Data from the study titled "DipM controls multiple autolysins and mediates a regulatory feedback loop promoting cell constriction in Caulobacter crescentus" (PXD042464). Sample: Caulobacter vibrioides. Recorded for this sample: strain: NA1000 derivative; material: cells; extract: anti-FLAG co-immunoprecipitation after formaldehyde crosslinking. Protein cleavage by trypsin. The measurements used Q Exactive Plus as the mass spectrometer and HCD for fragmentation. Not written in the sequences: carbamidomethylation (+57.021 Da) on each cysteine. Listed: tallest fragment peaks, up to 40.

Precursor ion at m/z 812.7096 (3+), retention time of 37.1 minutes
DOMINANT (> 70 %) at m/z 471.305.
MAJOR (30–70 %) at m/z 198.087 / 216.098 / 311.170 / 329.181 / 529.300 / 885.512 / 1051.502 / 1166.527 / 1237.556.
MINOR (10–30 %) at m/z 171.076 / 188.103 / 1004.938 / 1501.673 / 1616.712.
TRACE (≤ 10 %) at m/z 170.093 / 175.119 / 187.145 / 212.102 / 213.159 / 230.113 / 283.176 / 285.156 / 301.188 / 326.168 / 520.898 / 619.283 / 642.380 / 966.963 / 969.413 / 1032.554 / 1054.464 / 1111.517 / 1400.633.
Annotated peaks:
y1 +R	175.119
y4 +PAK	471.305
y10	1051.502
y11 +N[Deamidated]	1166.527
y12 +A	1237.556
y12²⁺	619.283
y13 +Y	1400.633
y14 +T	1501.673
y15 +D	1616.712
y18²⁺ +SAY	969.413
y19²⁺ +A	1004.938
y20²⁺ +V	1054.464
b2 +NT	216.098
b3 +I	329.181
y5-NH3²⁺	285.156
b2-H2O	198.087
b3-H2O	311.170
a2	188.103
a3	301.188
internal-ASA-H2O	212.102
internal-IV	213.159
internal-ASA	230.113
Leading candidate: NTIVASAYDTYAN[Deamidated]GGMYGDPAKR
Reliability: 99%
Alternative assignments: n/a
Modifications: deamidation on N13
Elemental formula: C105H158N28O37S
Protein: Sialic acid-specific 9-O-acetylesterase (CCNA_03151, A0A0H3CCH7)
Location: 350-372
Protein's organism: Caulobacter vibrioides
Observed mass: 2435.107 Da
Order not shown by the fragments: N1-T2, S6-Y8, G14-D19, P20-K22